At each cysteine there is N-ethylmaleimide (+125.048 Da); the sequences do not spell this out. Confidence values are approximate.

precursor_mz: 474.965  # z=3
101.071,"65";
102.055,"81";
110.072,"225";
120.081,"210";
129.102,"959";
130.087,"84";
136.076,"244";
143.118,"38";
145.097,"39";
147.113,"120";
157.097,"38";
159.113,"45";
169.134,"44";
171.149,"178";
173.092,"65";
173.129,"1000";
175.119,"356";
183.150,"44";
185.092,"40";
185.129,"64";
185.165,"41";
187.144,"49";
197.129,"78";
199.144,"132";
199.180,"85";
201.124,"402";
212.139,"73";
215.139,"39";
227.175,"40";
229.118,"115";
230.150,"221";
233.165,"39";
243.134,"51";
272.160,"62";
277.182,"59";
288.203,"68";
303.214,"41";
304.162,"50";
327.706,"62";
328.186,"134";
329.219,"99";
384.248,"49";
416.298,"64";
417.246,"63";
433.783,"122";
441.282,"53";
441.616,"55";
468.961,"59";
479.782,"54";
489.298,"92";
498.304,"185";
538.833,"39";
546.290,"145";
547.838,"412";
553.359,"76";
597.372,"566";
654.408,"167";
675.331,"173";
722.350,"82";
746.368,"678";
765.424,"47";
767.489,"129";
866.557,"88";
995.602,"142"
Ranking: {"TKVVEVLTHIKR": "99%"}
PTMs: none
Chemical formula: C64H115N19O17
Explained intensity: 39%
Bonds covered: 11 of 11
Source protein: Proteasome-associated protein ECM29 homolog (CG8858, Q9V677)
Taxon: Drosophila melanogaster
Precursor neutral mass: 1421.873 Da
Order not shown by the fragments: none
Peak assignments:
ion	m/z
Imm-E	102.055
Imm-H	110.072
y1	175.119
b2-H2O	212.139
b2	230.150
y4++	277.182
y2	303.214
y5++	327.706
VVE internal	328.186
b3	329.219
y6++	384.248
y3	416.298
y7++	433.783
y11+++	441.282
y11+++ isotope	441.616
parent-H2O+++	468.961
y8-H2O++	489.298
y8++	498.304
y9-H2O++	538.833
y9++	547.838
y4	553.359
y10++	597.372
y5	654.408
y6	767.489
y7	866.557
y8	995.602

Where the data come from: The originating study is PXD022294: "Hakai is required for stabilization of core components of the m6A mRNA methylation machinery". The biological material was derived from Drosophila melanogaster. Recorded for this sample: strain: S2R+; material: cells; genotype: control knockdown (lacZ dsRNA). Proteins were proteolysed with trypsin. Instrument used: Q Exactive Plus. Fragmentation used: HCD.